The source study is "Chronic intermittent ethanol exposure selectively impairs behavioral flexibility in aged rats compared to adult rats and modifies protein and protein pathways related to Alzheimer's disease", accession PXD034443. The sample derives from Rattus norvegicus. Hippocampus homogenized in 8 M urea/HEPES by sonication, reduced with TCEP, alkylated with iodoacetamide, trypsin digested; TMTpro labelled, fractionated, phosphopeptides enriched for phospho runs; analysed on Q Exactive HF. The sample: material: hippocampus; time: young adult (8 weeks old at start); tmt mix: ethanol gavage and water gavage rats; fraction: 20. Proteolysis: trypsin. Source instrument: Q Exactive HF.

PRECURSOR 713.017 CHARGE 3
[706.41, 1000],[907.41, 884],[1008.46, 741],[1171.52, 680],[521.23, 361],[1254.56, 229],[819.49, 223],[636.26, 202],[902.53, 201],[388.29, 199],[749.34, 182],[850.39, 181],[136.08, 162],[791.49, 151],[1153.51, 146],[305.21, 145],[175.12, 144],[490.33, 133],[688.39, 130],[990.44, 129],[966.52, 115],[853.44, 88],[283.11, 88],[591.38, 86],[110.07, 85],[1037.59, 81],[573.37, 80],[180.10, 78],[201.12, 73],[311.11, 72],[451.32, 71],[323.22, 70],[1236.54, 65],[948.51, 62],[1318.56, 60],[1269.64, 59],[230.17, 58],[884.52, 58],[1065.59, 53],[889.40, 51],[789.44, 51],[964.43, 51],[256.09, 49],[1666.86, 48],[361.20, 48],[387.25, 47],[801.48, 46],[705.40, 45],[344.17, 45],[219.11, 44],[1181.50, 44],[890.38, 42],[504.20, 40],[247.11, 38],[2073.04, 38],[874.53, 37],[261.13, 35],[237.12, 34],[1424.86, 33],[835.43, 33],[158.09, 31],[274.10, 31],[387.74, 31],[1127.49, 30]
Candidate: K[TMTpro]GTDIM[Oxidation]YTGTLDC[Carbamidomethyl]WR [probable] or [TMTpro]-KGTDIM[Oxidation]YTGTLDC[Carbamidomethyl]WR [unlikely]
These differ only in where the modification sits.
Modified residues: a TMTpro tag on K1, oxidation on M6 and carbamidomethylation on C13; Elemental formula: C86[13C]7H146N22[15N]2O29S2; Calculated monoisotopic mass: 2136.0305 Da; Intensity explained: 82%; Bond coverage: 13 of 14; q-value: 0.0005; Stretches of unproven order: K1-G2
Fragment matches for the leading candidate:
706.41  b4+
907.41  y7+
1008.46  y8+
1171.52  y9+
521.23  y3+
1254.56  y10-CH4SO+
819.49  b5+
636.26  y4+
902.53  b6-CH4SO+
749.34  y5+
850.39  y6+
136.08  Imm-Y
791.49  a5+
1153.51  y9-H2O+
305.21  cleaved tag
175.12  y1+
490.33  b2+
688.39  b4-H2O+
990.44  y8-H2O+
966.52  b6+
283.11  int. M[Oxidation]Y-CO
591.38  b3+
573.37  b3-H2O+
311.11  int. M[Oxidation]Y
948.51  b6-H2O+
1318.56  y10+
1269.64  b9-H2O+
1065.59  b7-CH4SO+
889.40  y7-H2O+
256.09  int. GTD-H2O
361.20  y2+
801.48  b5-H2O+
344.17  y2-NH3+
890.38  y7-NH3+
504.20  y3-NH3+
261.13  int. IM[Oxidation]
158.09  y1-NH3+
274.10  int. GTD